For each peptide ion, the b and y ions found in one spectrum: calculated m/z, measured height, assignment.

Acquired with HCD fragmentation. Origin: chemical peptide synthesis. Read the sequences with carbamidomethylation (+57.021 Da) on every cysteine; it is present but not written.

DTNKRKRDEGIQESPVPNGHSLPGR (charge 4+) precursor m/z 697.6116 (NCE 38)
#1 (175.119, 589) y1
#2 (217.082, 120) b2
#3 (232.140, 69) y2
#4 (312.167, 162) y9+++
#5 (329.193, 509) y3
#6 (333.688, 109) y6++
#7 (362.198, 49) y7++
#8 (419.220, 87) y8++
#9 (442.277, 238) y4
#10 (467.746, 438) y9++
#11 (481.255, 148) b12+++
#12 (507.776, 229) b8++
#13 (524.269, 179) b13+++
#14 (529.309, 926) y5
#15 (553.280, 150) b14+++
#16 (572.297, 76) b9++
#17 (600.808, 51) b10++
#18 (657.350, 387) b11++
#19 (666.368, 297) y6
#20 (721.379, 302) b12++
#21 (723.390, 348) y7
#22 (785.900, 529) b13++
#23 (820.418, 961) b22+++
#24 (829.416, 471) b14++
#25 (837.433, 280) y8
#26 (877.943, 129) b15++
#27 (927.477, 324) b16++
#28 (934.485, 999) y9
#29 (1033.554, 83) y10
#30 (1061.535, 154) b19++

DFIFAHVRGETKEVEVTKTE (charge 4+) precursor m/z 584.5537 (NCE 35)
#1 (148.060, 324) y1
#2 (249.108, 528) y2
#3 (263.103, 999) b2
#4 (376.187, 154) b3
#5 (377.203, 181) y3
#6 (403.219, 16) y7++
#7 (478.251, 194) y4
#8 (493.764, 6) b8++
#9 (531.787, 34) y9++
#10 (535.621, 36) y14+++
#11 (543.951, 11) b14+++
#12 (577.319, 149) y5
#13 (581.307, 153) y15+++
#14 (582.311, 70) y10++
#15 (594.292, 21) b5
#16 (604.987, 328) y16+++
#17 (654.009, 664) y17+++
#18 (691.704, 291) y18+++
#19 (701.367, 22) b12++
#20 (706.362, 139) y6
#21 (753.394, 13) y13++
#22 (765.889, 25) b13++
#23 (802.928, 45) y14++
#24 (805.430, 71) y7
#25 (815.423, 19) b14++
#26 (871.458, 45) y15++
#27 (906.976, 73) y16++
#28 (934.473, 45) y8
#29 (980.510, 30) y17++

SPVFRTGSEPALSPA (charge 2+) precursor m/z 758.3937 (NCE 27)
#1 (185.092, 82) b2
#2 (187.108, 999) y2
#3 (274.140, 343) y3
#4 (284.160, 22) b3
#5 (387.224, 9) y4
#6 (431.229, 8) b4
#7 (481.241, 53) b9++
#8 (529.767, 60) b10++
#9 (555.314, 81) y6
#10 (565.285, 189) b11++
#11 (587.330, 36) b5
#12 (621.828, 115) b12++
#13 (665.344, 155) b13++
#14 (688.378, 13) b6
#15 (713.870, 23) b14++
#16 (745.399, 9) b7
#17 (832.431, 21) b8
#18 (961.474, 213) b9
#19 (1058.526, 10) b10
#20 (1085.559, 12) y11
#21 (1129.564, 141) b11
#22 (1232.627, 24) y12
#23 (1242.648, 256) b12
#24 (1329.680, 487) b13

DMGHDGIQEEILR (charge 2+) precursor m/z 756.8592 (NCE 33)
#1 (175.119, 265) y1
#2 (247.075, 60) b2
#3 (288.203, 98) y2
#4 (304.096, 26) b3
#5 (401.287, 130) y3
#6 (441.155, 306) b4
#7 (492.198, 10) b9++
#8 (530.330, 160) y4
#9 (556.182, 279) b5
#10 (556.719, 15) b10++
#11 (605.315, 621) y10++
#12 (613.203, 142) b6
#13 (633.826, 493) y11++
#14 (659.372, 171) y5
#15 (699.346, 276) y12++
#16 (726.288, 126) b7
#17 (787.431, 435) y6
#18 (854.346, 50) b8
#19 (900.515, 128) y7
#20 (957.536, 795) y8
#21 (983.389, 41) b9
#22 (1072.563, 999) y9
#23 (1112.431, 58) b10
#24 (1209.622, 73) y10
#25 (1225.515, 38) b11
#26 (1266.644, 131) y11
#27 (1338.599, 22) b12

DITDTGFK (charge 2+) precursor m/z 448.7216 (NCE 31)
#1 (147.113, 317) y1
#2 (229.118, 455) b2
#3 (294.181, 216) y2
#4 (330.166, 50) b3
#5 (351.203, 200) y3
#6 (445.193, 41) b4
#7 (452.250, 255) y4
#8 (567.277, 150) y5
#9 (668.325, 999) y6
#10 (750.330, 11) b7
#11 (781.409, 10) y7

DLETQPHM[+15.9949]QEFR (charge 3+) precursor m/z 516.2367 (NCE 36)
#1 (175.119, 354) y1
#2 (229.118, 527) b2
#3 (322.187, 669) y2
#4 (358.161, 61) b3
#5 (432.195, 562) y6++
#6 (451.230, 118) y3
#7 (480.721, 999) y7++
#8 (579.289, 357) y4
#9 (595.275, 62) y9++
#10 (659.796, 57) y10++
#11 (726.324, 363) y5
#12 (863.383, 171) y6
#13 (960.436, 669) y7

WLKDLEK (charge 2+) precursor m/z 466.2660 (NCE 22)
#1 (147.113, 276) y1
#2 (276.155, 44) y2
#3 (300.171, 278) b2
#4 (316.684, 33) y5++
#5 (373.226, 32) y6++
#6 (389.239, 279) y3
#7 (393.213, 20) b6++
#8 (428.266, 19) b3
#9 (504.266, 207) y4
#10 (543.293, 226) b4
#11 (632.361, 999) y5
#12 (656.377, 38) b5
#13 (745.445, 424) y6
#14 (785.419, 239) b6